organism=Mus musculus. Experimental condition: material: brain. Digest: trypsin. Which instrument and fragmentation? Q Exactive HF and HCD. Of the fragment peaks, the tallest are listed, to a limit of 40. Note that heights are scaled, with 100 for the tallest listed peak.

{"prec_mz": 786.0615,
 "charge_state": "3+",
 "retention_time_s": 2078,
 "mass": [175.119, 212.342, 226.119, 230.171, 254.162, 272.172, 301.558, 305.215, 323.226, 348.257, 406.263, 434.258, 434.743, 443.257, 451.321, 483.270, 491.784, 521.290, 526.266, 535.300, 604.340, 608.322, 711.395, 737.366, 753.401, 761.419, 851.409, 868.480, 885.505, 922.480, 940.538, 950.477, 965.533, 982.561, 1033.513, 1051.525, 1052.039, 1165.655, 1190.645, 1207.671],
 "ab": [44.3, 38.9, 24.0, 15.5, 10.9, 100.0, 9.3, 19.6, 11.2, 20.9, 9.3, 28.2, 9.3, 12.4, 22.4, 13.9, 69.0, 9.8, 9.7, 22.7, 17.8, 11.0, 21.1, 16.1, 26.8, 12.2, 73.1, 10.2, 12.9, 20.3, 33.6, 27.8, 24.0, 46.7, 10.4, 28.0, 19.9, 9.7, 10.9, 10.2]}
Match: [TMTpro]-ESSEGGVTPQPPPRPPS[Phospho]PR (99%)
PTMs: a TMTpro tag on the N-terminus and phosphorylation on S17
Formula: C92[13C]7H160N27[15N]2O35P
Intensity explained: 70%
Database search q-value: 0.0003
Protein: SH3 and multiple ankyrin repeat domains protein 1 (Shank1, D3YZU1)
Species: Mus musculus
Ions assigned:
272.172 → y2+
851.409 → b6+
491.784 → y9-H3PO4++
982.561 → y9-H3PO4+
175.119 → y1+
434.258 → b1+
1051.525 → b8+
950.477 → b7+
753.401 → prec-H3PO4+++
226.119 → int PQ
535.300 → y5-H3PO4+
922.480 → a7+
305.215 → tag ion
604.340 → y11-H3PO4++
737.366 → b4+
885.505 → y8-H3PO4+
443.257 → y8-H3PO4++
761.419 → y15-H3PO4++
608.322 → b3+
254.162 → y2-H2O+
1033.513 → b8-H2O+
1207.671 → y11-H3PO4+
521.290 → b2+
406.263 → a1+